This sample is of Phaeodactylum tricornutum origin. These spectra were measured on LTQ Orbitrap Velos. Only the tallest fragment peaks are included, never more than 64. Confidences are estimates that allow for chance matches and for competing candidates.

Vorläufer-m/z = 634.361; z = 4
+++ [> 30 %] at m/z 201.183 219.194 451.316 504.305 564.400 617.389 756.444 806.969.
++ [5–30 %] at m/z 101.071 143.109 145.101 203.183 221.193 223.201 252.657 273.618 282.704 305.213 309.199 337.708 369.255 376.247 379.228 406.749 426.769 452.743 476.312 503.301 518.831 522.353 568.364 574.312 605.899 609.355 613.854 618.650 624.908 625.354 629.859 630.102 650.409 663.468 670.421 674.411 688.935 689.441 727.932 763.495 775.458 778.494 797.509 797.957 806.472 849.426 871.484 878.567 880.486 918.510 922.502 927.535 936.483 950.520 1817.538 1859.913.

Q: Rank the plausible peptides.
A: [iTRAQ8plex]-AQLGTM[Oxidation]TGDEK[iTRAQ8plex]DVLK[iTRAQ8plex]
Certainty: 99%

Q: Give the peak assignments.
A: 101.071 is imm(Q); 282.704 is y2^2; 305.213 is cleaved tag; 376.247 is b1; 451.316 is y1; 476.312 is a2; 504.305 is b2; 564.400 is y2; 605.899 is y5^2; 617.389 is b3; 629.859 is p-H2O^4; 630.102 is p-NH3^4; 663.468 is y3; 670.421 is y6^2; 674.411 is b4; 727.932 is y7^2; 756.444 is y8^2; 775.458 is b5; 778.494 is y4; 797.957 is y9-H2O^2; 806.969 is y9^2; 871.484 is y10-H2O^2; 880.486 is y10^2; 922.502 is b6; 936.483 is b12^2; 950.520 is y12-H2O^2

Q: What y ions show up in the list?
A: y1, y2, y3, y4, y5, y6, y7, y8, y9 and y10.

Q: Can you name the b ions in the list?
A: b1, b2, b3, b4, b5, b6 and b12.

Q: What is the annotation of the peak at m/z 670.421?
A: m/z 670.421, ion y6^2, the last 6 residues (EKDVLK), charge 2+.